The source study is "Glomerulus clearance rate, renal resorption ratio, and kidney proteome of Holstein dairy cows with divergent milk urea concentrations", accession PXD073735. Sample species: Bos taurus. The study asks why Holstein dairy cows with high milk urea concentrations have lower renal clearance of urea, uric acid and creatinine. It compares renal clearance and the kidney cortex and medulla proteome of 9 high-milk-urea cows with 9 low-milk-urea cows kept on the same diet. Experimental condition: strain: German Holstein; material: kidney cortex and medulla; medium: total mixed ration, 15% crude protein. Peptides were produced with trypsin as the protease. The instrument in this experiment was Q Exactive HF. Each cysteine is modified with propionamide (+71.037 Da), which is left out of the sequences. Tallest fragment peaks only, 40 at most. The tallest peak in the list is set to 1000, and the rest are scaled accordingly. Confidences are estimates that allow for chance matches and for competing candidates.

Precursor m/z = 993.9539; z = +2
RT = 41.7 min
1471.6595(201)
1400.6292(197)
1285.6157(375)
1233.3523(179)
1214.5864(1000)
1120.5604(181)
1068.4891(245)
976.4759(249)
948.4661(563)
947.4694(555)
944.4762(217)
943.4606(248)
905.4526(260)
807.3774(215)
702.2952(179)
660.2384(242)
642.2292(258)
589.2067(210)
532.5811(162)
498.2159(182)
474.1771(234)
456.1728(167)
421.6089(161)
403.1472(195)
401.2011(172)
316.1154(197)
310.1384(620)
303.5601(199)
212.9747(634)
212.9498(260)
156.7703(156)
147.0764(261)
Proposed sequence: ISAEDADAPSSPNSHVVYQ, 90%
Elemental formula: C84H127N23O33
Monoisotopic mass: 1985.8967 Da
Mass error: -1.7 ppm
Bonds covered: 8 of 18
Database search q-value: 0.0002
Precursor neutral mass: 1985.893 Da
Order taken from the database: I1-E4, P9-S11, P12-V17
Marked peaks: [(147.0764, "y1"), (310.1384, "y2"), (943.4606, "y8"), (1214.5864, "y11"), (1285.6157, "y12"), (1400.6292, "y13"), (1471.6595, "y14"), (401.2011, "b4"), (702.2952, "b7"), (498.2159, "b5-H2O"), (316.1154, "int AED"), (403.1472, "int SAED")]